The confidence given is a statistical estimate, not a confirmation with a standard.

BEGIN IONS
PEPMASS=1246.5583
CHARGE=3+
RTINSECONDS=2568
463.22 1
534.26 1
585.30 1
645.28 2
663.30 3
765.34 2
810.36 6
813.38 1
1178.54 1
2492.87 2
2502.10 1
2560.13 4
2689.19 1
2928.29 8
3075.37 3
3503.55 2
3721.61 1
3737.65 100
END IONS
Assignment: SFEVAEFPAAEPEEPAFAHDDYAIADGFEPESPR (confidence 60%) or anything else (confidence 40%)
Observed mass: 3736.653 Da
Fragment assignments:
ion	m/z
parent	3737.65
y27	2928.29
b7	810.36
y23	2560.13
y28	3075.37
b6	663.30
b6-H2O	645.28
y32	3503.55
b5	534.26
b11	1178.54
b4	463.22
y5	585.30
y24	2689.19

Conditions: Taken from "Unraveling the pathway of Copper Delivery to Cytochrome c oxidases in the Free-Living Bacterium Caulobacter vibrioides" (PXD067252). Taxonomy: Caulobacter vibrioides NA1000. The sample: strain: NA1000; material: whole cells. Digestion enzyme: trypsin. The spectra were recorded on timsTOF Pro.